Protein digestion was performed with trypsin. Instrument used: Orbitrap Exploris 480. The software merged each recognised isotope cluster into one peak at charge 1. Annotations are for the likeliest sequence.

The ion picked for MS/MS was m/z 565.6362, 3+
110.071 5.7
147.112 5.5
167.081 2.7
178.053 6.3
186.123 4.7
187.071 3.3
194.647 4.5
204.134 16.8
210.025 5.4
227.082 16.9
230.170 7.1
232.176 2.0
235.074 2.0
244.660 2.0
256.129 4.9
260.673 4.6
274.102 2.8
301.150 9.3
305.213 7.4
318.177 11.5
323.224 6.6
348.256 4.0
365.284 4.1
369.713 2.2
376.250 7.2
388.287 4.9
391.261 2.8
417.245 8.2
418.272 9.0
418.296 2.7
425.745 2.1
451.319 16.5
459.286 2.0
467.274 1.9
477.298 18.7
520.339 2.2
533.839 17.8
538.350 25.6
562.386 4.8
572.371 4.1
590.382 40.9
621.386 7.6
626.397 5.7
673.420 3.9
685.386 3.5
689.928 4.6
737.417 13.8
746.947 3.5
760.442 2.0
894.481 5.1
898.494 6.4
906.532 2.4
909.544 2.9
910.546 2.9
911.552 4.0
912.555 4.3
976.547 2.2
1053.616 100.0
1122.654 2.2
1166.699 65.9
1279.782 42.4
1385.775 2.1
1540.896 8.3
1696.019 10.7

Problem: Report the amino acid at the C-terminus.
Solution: The residue is lysine (K).

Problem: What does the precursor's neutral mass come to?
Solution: 1693.887 Da, which is the difference m/z − 1.00728 multiplied by 3.

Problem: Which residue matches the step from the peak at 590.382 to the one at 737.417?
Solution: The gap comes to 147.035. The residue that fits is methionine (M) with oxidation, residue mass 147.035.

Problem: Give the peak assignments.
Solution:
* 451.319 = y_1
* 538.350 = y_2
* 685.386 = y_3
* 376.250 = b_1
* 477.298 = b_2
* 590.382 = b_3
* 737.417 = b_4
* 520.339 = y_2-H2O
* 260.673 = y_2-H2O 2+
* 621.386 = y_3-CH4SO
* 894.481 = y_6-CH4SO
* 459.286 = b_2-H2O
* 572.371 = b_3-H2O
* 673.420 = b_4-CH4SO
* 348.256 = a_1
* 562.386 = a_3
* 274.102 = internal SGE
* 305.213 = tag ion

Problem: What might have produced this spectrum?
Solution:
- (tmtpro)-ATLM(ox)SGEM(ox)SK(tmtpro)	firm, 99%

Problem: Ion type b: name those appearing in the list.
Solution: b1, b2, b3 and b4.

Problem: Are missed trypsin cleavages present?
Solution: It has none.

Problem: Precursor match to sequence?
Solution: Computed m/z 565.6365, giving -0.5 ppm error.